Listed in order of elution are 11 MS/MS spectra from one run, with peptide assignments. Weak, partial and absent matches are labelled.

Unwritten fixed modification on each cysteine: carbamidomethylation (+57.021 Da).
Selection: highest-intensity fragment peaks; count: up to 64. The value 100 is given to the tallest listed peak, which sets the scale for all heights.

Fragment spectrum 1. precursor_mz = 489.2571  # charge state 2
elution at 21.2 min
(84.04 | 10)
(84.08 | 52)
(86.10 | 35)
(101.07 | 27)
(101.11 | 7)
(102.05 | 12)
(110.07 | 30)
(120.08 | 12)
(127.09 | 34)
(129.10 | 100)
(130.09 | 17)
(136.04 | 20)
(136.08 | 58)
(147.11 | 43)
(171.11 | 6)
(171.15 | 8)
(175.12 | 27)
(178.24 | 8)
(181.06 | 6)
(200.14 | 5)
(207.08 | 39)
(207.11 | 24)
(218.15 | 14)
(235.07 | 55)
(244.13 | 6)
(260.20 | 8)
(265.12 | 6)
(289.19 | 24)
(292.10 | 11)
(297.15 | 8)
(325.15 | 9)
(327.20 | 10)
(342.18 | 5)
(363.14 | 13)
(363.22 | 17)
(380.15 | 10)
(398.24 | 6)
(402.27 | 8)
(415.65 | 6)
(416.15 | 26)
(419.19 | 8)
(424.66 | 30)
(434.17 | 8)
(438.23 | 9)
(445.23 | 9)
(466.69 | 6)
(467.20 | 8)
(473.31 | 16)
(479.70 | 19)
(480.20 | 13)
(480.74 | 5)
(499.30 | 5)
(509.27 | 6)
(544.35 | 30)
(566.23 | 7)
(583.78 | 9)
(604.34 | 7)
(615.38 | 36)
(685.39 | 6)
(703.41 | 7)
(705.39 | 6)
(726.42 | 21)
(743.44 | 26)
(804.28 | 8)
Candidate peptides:
1. AM[Dioxidation]QAAAIAAK [0.85]
2. something else [0.15]
Order not fixed by the main ion series: A1-M2
Peak assignments: 84.04 (Imm-Q-NH3); 84.08 (Imm-K-NH3); 86.10 (Imm-L/I); 101.07 (Imm-Q); 101.11 (Imm-K); 129.10 (y1-H2O); 130.09 (y1-NH3); 147.11 (y1); 200.14 (y2-H2O); 207.08 (a2); 218.15 (y2); 235.07 (b2); 289.19 (y3); 327.20 (internal-AAAI); 342.18 (internal-QAAA); 363.14 (b3); 402.27 (y4); 434.17 (b4); 445.23 (y9-NH3²⁺); 473.31 (y5); 544.35 (y6); 615.38 (y7); 726.42 (y8-NH3); 743.44 (y8)

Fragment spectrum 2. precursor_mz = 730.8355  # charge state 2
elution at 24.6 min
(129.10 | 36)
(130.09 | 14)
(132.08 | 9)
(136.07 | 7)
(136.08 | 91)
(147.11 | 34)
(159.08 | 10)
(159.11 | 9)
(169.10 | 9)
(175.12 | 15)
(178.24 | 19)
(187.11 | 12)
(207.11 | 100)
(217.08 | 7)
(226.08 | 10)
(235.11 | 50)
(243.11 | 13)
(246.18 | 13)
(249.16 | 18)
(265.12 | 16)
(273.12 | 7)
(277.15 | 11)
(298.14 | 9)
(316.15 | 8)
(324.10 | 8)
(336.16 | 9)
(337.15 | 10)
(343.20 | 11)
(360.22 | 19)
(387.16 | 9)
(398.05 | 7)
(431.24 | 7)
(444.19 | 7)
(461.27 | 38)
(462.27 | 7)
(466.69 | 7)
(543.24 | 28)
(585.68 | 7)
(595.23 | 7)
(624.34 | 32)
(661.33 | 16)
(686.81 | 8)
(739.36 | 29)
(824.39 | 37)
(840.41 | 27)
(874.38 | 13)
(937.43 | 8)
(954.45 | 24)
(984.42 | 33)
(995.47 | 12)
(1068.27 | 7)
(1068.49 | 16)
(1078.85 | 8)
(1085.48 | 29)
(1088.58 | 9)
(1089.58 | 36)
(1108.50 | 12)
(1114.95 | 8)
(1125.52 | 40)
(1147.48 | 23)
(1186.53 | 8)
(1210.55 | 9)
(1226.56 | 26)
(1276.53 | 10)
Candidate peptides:
1. AYTGNNTDYTNVK [0.99]
Order not fixed by the main ion series: A1-Y2
Peak assignments: 129.10 (y1-H2O); 130.09 (y1-NH3); 136.08 (Imm-Y); 147.11 (y1); 159.08 (internal-TG); 207.11 (a2); 217.08 (internal-TD); 235.11 (b2); 246.18 (y2); 265.12 (internal-YT); 273.12 (internal-TGN); 336.16 (b3); 343.20 (y3-NH3); 360.22 (y3); 387.16 (internal-TGNN); 461.27 (y4); 624.34 (y5); 686.81 (y12-NH3²⁺); 739.36 (y6); 840.41 (y7); 937.43 (y8-NH3); 954.45 (y8); 1068.49 (y9); 1108.50 (y10-NH3); 1125.52 (y10); 1226.56 (y11)

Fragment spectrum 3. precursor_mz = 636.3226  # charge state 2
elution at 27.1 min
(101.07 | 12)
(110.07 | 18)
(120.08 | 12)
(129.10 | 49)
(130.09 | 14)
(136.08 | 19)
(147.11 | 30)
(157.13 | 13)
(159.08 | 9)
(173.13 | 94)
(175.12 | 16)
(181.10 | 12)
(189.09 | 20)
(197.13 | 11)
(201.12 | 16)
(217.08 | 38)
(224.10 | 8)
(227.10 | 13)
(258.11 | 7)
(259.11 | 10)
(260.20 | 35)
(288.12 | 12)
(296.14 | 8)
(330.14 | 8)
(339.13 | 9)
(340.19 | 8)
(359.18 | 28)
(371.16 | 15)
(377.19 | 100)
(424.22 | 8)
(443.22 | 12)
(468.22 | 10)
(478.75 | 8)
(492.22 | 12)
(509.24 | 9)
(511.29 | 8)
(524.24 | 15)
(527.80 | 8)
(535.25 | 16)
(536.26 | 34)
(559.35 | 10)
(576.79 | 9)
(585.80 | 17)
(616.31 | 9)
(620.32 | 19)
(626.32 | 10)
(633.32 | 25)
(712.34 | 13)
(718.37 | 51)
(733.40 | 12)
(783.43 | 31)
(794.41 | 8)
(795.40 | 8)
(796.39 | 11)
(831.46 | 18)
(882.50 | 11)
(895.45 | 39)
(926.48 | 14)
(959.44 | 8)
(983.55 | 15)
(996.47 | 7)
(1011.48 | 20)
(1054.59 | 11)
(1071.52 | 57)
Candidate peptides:
1. AIQYYPSTNSK [0.25]
2. [Delta:H(2)C(2)]-ASKYYTSVGNR [0.15]
3. something else [0.60]
Peak assignments (best match): 101.07 (Imm-Q); 129.10 (y1-H2O); 130.09 (y1-NH3); 136.08 (Imm-Y); 147.11 (y1); 157.13 (a2); 535.25 (y9-H2O²⁺); 536.26 (y5); 633.32 (y6); 796.39 (y7); 959.44 (y8)

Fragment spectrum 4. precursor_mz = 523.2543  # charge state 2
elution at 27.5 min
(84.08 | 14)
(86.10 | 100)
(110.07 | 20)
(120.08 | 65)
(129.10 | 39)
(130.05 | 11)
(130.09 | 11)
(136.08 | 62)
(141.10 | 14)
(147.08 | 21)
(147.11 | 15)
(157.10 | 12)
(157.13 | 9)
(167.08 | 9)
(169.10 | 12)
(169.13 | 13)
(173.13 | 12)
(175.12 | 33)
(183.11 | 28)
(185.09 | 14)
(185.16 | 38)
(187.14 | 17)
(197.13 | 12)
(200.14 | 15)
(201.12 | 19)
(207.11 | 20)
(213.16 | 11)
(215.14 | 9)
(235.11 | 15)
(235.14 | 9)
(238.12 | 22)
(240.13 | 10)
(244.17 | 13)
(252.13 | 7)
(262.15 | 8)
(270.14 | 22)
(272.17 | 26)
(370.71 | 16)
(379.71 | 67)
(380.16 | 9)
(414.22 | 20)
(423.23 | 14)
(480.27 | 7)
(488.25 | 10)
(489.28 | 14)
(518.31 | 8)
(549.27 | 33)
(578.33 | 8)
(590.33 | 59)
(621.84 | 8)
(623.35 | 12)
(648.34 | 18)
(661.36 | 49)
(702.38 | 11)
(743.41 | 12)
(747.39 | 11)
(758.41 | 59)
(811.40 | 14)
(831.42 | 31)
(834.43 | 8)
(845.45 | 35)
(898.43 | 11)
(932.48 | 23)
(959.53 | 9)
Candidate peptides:
1. FSYVGM[Oxidation]TPK [0.95]
Order not fixed by the main ion series: G5-T7
Peak assignments: 84.08 (Imm-K-NH3); 120.08 (Imm-F); 129.10 (y1-H2O); 130.09 (y1-NH3); 136.08 (Imm-Y); 147.11 (y1); 207.11 (a2); 235.11 (b2); 244.17 (y2); 380.16 (b3-H2O); 549.27 (y5); 648.34 (y6); 811.40 (y7); 834.43 (y8-CH4SO); 898.43 (y8)

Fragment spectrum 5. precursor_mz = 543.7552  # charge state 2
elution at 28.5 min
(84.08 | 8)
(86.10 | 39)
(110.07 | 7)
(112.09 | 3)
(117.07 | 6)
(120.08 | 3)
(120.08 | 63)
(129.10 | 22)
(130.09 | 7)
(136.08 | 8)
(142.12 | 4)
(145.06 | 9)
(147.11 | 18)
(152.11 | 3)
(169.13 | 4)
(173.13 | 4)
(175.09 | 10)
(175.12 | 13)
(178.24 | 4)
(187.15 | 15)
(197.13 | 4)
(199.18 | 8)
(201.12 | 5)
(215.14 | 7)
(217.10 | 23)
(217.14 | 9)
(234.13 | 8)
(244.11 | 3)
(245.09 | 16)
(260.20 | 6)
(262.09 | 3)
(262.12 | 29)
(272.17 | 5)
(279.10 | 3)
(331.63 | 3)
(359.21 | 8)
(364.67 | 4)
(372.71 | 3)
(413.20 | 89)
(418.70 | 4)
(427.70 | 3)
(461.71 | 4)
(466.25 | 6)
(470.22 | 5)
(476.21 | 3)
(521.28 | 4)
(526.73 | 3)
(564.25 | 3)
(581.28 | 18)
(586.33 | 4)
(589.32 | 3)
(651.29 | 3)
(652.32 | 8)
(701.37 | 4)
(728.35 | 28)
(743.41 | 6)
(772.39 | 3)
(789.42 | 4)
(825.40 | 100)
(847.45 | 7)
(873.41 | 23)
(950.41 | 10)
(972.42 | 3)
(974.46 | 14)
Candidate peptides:
1. FNPFDM[Dioxidation]KR [0.90]
Order not fixed by the main ion series: M6-K7
Peak assignments: 84.08 (Imm-K-NH3); 112.09 (Imm-R-NH3); 120.08 (Imm-F); 175.12 (y1); 234.13 (a2); 244.11 (b2-H2O); 245.09 (b2-NH3); 262.12 (b2); 364.67 (y5²⁺); 413.20 (y6²⁺); 461.71 (y7-NH3²⁺); 466.25 (y3); 470.22 (y7²⁺); 564.25 (y4-NH3); 581.28 (y4); 651.29 (internal-PFDM[Dioxidation]K); 728.35 (y5); 825.40 (y6)

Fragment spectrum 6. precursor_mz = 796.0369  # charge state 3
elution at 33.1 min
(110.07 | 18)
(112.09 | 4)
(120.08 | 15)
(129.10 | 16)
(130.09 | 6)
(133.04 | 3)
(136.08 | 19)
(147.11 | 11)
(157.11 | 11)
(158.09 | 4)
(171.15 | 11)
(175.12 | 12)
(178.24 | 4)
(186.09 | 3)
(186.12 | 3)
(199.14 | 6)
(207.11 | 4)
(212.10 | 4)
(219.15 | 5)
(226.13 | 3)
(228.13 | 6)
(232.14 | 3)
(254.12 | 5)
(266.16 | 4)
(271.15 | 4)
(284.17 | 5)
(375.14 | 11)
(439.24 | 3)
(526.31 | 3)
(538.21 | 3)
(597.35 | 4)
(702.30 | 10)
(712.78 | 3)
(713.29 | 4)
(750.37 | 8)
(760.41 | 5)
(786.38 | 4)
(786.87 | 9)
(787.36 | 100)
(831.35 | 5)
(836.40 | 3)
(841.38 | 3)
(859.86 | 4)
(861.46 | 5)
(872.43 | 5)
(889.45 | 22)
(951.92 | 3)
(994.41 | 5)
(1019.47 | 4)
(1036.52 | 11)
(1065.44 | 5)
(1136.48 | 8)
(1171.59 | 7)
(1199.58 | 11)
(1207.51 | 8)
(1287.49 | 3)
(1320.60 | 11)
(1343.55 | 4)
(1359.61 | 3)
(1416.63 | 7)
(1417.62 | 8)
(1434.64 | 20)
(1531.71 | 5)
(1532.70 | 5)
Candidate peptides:
1. GQPRWCP[Oxidation]GCGDHFFLASLHK [0.25]
2. GQPRW[Oxidation]CPGCGDHFFLASLHK [0.15]
3. something else [0.60]
Peak assignments (best match): 110.07 (Imm-H); 112.09 (Imm-R-NH3); 120.08 (Imm-F); 129.10 (y1-H2O); 130.09 (y1-NH3); 133.04 (Imm-C(cam)); 147.11 (y1); 158.09 (a2); 186.09 (b2); 266.16 (y2-H2O); 284.17 (y2); 439.24 (b4); 712.78 (b12²⁺); 859.86 (b14²⁺); 951.92 (b16²⁺); 1287.49 (b11)

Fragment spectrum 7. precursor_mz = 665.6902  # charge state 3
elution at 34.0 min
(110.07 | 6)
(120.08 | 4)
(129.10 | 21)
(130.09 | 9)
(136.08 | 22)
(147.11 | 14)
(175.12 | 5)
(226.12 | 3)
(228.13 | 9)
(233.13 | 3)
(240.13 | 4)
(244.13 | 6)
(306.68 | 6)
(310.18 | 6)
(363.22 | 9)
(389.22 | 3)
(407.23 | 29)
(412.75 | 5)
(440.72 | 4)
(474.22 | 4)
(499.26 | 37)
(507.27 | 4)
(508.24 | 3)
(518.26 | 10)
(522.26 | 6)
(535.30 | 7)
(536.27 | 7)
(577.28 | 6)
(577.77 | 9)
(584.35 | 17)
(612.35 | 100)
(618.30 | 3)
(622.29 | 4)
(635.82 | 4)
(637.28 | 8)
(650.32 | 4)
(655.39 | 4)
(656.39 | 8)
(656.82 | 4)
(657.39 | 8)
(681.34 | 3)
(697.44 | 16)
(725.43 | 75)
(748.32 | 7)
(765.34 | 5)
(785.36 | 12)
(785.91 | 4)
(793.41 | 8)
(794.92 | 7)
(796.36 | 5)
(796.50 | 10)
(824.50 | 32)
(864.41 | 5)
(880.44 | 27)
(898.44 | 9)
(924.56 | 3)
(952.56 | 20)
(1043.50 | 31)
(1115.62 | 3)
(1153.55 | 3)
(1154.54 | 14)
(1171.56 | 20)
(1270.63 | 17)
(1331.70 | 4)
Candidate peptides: unidentified

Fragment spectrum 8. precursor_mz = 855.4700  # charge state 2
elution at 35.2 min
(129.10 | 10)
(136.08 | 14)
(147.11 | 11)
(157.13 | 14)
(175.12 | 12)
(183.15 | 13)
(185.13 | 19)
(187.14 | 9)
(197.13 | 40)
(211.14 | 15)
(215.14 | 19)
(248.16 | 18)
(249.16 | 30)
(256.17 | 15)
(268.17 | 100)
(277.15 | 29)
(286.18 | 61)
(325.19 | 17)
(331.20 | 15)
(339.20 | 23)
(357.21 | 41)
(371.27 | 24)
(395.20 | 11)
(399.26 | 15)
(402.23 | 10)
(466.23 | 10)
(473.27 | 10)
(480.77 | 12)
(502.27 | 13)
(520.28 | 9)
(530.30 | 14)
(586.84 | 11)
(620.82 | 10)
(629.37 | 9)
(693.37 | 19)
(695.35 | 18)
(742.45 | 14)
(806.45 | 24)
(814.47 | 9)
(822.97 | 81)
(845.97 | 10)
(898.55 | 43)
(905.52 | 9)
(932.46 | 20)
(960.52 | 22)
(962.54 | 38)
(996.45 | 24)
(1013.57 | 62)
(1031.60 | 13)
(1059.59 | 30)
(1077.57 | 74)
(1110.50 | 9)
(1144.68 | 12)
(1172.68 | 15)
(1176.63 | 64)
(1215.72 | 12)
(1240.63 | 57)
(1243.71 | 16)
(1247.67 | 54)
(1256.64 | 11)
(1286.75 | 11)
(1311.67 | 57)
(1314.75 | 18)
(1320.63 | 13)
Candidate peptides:
1. ITAIAYN[Deamidated]GVLAAM[Oxidation]TKR [0.99]
Order not fixed by the main ion series: I1-T2, A11-K15
Peak assignments: 136.08 (Imm-Y); 175.12 (y1); 187.14 (a2); 197.13 (b2-H2O); 215.14 (b2); 256.17 (internal-AIA); 268.17 (b3-H2O); 286.18 (b3); 357.21 (internal-TAIA); 371.27 (a4); 399.26 (b4); 620.82 (y11²⁺); 629.37 (y6-CH4SO); 693.37 (y6); 742.45 (y7-CH4SO); 806.45 (y7); 898.55 (y9-CH4SO); 905.52 (y8); 962.54 (y9); 1013.57 (y10-CH4SO); 1077.57 (y10); 1176.63 (y11-CH4SO); 1240.63 (y11); 1247.67 (y12-CH4SO); 1311.67 (y12)

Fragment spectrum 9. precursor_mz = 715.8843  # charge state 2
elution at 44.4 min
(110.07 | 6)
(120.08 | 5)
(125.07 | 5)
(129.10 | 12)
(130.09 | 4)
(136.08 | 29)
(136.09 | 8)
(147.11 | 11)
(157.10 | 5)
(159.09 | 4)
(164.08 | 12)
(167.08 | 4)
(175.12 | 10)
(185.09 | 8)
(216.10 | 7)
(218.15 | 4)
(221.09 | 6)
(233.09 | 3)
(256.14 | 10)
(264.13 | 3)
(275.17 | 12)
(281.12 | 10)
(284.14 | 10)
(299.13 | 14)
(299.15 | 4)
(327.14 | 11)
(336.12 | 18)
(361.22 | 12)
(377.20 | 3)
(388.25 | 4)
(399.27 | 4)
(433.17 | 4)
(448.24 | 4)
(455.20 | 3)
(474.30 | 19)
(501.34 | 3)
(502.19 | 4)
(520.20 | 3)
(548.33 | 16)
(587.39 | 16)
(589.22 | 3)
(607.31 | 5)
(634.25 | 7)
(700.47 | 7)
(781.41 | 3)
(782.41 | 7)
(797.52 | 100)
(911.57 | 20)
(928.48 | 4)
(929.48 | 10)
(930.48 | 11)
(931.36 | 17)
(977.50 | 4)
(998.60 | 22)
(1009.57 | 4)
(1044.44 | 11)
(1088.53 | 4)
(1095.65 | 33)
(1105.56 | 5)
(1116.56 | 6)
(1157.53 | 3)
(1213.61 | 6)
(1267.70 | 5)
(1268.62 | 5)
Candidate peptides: unassigned

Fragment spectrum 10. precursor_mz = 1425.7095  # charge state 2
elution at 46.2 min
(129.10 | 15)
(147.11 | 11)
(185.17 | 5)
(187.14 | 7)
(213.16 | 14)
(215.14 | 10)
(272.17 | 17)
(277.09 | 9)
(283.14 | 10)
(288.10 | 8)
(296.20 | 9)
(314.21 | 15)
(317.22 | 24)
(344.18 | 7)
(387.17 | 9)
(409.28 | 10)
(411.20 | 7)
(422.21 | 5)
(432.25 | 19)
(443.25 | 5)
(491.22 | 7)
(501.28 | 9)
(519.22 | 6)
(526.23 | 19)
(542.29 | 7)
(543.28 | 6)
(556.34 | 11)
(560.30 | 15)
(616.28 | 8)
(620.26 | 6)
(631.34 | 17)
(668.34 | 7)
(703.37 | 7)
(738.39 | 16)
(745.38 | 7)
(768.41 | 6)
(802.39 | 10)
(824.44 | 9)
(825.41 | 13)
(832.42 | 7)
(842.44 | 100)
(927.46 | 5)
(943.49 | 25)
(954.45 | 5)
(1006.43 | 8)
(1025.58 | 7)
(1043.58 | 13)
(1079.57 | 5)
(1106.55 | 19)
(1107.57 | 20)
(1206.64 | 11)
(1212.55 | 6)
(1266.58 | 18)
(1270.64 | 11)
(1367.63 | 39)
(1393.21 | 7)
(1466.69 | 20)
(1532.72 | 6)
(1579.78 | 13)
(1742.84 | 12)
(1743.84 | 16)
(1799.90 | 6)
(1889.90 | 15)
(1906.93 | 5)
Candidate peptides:
1. VITLEM[Oxidation]EKFYLVTCYTPNAQDGLK selected as M+1 [0.99]
Order not fixed by the main ion series: V1-I2, L4-E5, E7-K8, G22-L23
Peak assignments: 129.10 (y1-H2O); 147.11 (y1); 185.17 (a2); 187.14 (internal-IT-CO); 213.16 (b2); 215.14 (internal-IT); 277.09 (internal-EM[Oxidation]); 283.14 (internal-PNA); 296.20 (b3-H2O); 314.21 (b3); 317.22 (y3); 344.18 (internal-TLE); 409.28 (b4-H2O); 411.20 (internal-PNAQ); 432.25 (y4); 491.22 (internal-TLEM[Oxidation]); 519.22 (internal-LEM[Oxidation]E); 526.23 (internal-PNAQD); 542.29 (y5-H2O); 543.28 (y5-NH3); 556.34 (b5); 560.30 (y5); 631.34 (y6); 703.37 (b6); 745.38 (y7); 768.41 (b7-CH4SO); 825.41 (y8-NH3); 842.44 (y8); 943.49 (y9); 1043.58 (b9-CH4SO); 1106.55 (y10); 1107.57 (b9); 1206.64 (b10-CH4SO); 1266.58 (y11); 1270.64 (b10); 1367.63 (y12); 1393.21 (parent-CH4SO²⁺); 1466.69 (y13); 1579.78 (y14); 1742.84 (y15); 1743.84 (y15 iso1); 1889.90 (y16); 1906.93 (b15)

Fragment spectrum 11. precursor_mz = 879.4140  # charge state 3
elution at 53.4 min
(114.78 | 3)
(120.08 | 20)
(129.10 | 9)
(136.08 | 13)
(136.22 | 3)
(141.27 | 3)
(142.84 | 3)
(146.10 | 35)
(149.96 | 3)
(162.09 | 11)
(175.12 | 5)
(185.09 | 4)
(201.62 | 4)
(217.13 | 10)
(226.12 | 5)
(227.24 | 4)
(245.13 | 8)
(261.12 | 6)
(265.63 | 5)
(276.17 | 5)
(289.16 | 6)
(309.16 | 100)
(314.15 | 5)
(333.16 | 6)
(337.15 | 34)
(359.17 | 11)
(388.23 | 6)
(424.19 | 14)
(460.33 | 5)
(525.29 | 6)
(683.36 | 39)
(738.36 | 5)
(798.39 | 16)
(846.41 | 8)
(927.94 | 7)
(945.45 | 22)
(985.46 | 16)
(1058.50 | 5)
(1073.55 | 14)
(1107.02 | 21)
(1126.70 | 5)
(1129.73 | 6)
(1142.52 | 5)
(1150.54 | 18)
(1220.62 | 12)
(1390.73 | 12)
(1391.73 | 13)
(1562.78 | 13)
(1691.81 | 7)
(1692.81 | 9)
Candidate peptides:
1. [Delta:H(2)C(2)]-YFSPFNYEGDGLFKFDGTHVNR [0.85]
2. something else [0.15]
Order not fixed by the main ion series: Y1-F2, F5-N6, G9-D10, G11-L12, G17-T18
Peak assignments: 120.08 (Imm-F); 136.08 (Imm-Y); 162.09 (a1); 175.12 (y1); 185.09 (internal-SP); 217.13 (internal-PF-CO); 245.13 (internal-PF); 276.17 (internal-FK); 289.16 (y2); 309.16 (a2); 337.15 (b2); 359.17 (internal-PFN); 388.23 (y3); 424.19 (b3); 525.29 (y4); 683.36 (y6); 738.36 (y19³⁺); 798.39 (y7); 927.94 (y16²⁺); 945.45 (y8); 1058.50 (y18²⁺); 1073.55 (y9); 1107.02 (y19²⁺); 1150.54 (y20²⁺); 1220.62 (y10); 1390.73 (y12); 1391.73 (y12 iso1); 1562.78 (y14); 1691.81 (y15); 1692.81 (y15 iso1)

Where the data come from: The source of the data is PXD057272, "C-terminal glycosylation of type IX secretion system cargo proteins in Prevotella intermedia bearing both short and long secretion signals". The sample comes from Prevotella intermedia ATCC 25611 = DSM 20706. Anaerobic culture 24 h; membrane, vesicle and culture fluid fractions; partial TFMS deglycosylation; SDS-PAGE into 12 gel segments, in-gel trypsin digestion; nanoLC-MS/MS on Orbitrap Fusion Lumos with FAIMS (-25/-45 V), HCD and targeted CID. The sample: strain: ATCC 25611; medium: brain-heart infusion and tryptic soy broth with hemin, vitamin K and cysteine; time: 24 h growth. The peptides come from proteins digested with trypsin. Source instrument: Orbitrap Fusion Lumos.